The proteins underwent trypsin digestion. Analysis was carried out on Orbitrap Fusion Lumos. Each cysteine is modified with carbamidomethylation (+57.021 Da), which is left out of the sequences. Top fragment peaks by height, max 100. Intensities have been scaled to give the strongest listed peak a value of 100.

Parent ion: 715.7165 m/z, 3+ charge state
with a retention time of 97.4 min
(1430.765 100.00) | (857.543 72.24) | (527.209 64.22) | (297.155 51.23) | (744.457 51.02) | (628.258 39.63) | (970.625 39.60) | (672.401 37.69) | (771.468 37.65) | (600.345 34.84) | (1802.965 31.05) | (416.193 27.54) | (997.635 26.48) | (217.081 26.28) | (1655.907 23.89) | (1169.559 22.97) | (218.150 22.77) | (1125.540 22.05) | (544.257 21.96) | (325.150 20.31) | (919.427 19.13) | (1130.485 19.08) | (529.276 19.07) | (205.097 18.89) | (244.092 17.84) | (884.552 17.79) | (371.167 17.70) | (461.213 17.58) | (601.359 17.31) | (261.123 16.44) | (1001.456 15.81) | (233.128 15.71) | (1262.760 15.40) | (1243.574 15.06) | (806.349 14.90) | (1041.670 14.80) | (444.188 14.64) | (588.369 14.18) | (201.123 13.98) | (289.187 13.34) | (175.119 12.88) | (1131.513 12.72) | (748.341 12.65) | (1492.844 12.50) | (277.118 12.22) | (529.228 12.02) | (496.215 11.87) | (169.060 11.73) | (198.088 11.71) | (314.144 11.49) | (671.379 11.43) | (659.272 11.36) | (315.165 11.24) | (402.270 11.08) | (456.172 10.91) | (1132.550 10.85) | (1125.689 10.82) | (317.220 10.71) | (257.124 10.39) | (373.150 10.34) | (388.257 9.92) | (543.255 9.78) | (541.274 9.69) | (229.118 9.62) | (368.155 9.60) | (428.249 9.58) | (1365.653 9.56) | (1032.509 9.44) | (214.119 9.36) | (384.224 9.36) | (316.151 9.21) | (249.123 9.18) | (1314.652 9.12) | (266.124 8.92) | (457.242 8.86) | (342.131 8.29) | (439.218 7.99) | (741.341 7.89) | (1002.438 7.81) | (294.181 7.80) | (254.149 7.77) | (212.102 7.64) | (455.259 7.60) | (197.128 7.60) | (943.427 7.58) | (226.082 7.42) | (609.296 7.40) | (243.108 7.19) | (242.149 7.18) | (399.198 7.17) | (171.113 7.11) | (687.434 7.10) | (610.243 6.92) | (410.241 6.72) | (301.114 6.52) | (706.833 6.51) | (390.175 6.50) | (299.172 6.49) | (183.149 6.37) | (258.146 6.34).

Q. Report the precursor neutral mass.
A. It is 2144.128 Da, since (m/z − 1.00728) × 3 gives that value.

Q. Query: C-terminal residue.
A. Residue: lysine (K).

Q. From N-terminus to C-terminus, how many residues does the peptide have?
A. Length: 20 residues.

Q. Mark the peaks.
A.
m/z 218.150: y(2) +AK
m/z 289.187: y(3) +A
m/z 402.270: y(4) +L
m/z 601.359: y(6) +AQ
m/z 672.401: y(7) +A
m/z 771.468: y(8) +V
m/z 884.552: y(9) +I
m/z 997.635: y(10) +L
m/z 1125.689: y(11) +Q
m/z 1262.760: y(12) +H
m/z 1492.844: y(14) +TE
m/z 1655.907: y(15) +Y
m/z 1802.965: y(16) +F
m/z 244.092: b(3) +EGG
m/z 201.123: y(2)-NH3
m/z 169.060: b(2)-H2O
m/z 226.082: b(3)-H2O
m/z 325.150: b(4)-H2O
m/z 1002.438: b(9)-H2O
m/z 1130.485: b(10)-H2O
m/z 1243.574: b(11)-H2O
m/z 214.119: int(GGV)
m/z 242.149: int(VAA)
m/z 368.155: int(TEH)
m/z 384.224: int(AAQL)
m/z 496.215: int(TEHQ)

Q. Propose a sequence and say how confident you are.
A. EGGVFYTEHQLIVAAQLAAK (confidence 99%)

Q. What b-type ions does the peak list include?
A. b3.

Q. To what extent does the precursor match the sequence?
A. The m/z should be 715.7161 in theory, so the error is +0.5 ppm.

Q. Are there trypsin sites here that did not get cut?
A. The peptide contains none.

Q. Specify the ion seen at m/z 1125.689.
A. At m/z 1125.689 the ion is y(11), which denotes the last 11 residues (QLIVAAQLAAK), charge 1+.